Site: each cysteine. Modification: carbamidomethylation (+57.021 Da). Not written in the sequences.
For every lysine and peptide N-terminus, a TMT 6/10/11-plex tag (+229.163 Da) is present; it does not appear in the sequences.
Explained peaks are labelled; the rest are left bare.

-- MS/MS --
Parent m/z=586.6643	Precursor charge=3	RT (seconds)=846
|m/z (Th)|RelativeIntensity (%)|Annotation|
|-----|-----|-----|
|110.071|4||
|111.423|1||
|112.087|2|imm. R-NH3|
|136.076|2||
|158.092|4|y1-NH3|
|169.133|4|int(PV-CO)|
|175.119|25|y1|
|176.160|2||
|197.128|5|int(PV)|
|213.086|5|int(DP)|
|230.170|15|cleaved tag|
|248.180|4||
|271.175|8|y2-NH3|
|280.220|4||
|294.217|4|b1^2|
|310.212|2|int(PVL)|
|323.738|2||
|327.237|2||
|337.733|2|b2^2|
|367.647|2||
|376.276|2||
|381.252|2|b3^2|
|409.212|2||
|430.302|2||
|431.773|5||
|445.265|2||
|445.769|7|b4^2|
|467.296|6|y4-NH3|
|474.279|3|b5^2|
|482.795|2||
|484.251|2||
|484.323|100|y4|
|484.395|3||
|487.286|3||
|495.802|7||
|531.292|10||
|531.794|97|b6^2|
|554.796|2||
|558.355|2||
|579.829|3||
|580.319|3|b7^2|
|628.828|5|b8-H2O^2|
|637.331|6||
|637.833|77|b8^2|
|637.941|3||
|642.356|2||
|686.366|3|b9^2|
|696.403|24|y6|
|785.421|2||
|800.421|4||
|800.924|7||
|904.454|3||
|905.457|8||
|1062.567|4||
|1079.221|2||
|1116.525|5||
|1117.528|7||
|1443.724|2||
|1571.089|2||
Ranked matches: {"KSSEGDPDPVLR": "99%"}
Mods: only the fixed ones
Calculated mass: 1756.9725 Da
Error: -0.8 ppm
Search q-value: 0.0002
Neutral mass: 1756.971 Da
Order taken from the database: V10-L11

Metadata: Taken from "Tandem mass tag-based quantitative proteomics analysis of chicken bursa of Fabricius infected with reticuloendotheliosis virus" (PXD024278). The sample derives from Gallus gallus. The sample: strain: specific-pathogen-free chicken; material: bursa of Fabricius; fraction: 5. Protein digestion was performed with trypsin. Tandem mass spectra were obtained on Q Exactive Plus by means of HCD fragmentation.